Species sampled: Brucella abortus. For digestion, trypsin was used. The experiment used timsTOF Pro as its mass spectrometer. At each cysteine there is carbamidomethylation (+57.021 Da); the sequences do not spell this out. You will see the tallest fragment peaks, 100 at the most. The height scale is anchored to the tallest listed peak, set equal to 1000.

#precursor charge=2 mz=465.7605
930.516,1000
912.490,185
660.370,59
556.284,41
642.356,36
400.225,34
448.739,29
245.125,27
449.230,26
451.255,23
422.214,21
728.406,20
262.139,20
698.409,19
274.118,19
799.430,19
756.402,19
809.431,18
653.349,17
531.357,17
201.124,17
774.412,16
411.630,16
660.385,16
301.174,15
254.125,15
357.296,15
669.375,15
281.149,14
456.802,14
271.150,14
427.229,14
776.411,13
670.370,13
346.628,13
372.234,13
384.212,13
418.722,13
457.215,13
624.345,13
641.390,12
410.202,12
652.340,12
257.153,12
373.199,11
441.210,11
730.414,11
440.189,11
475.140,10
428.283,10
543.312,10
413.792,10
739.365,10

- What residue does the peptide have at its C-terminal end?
  Arginine, written R.

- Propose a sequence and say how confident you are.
  * NREGVLSR, probability 99%

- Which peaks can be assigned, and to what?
  930.516 = precursor | 660.370 = y6 | 556.284 = b5 | 642.356 = y6-H2O | 400.225 = y7-NH3++ | 245.125 = y2-NH3 | 728.406 = a7 | 756.402 = b7 | 254.125 = b2-NH3 | 669.375 = b6 | 271.150 = b2 | 457.215 = b4 | 652.340 = b6-NH3 | 440.189 = b4-NH3 | 739.365 = b7-NH3

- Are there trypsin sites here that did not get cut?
  Cleavage did not occur after R2; the total is 1.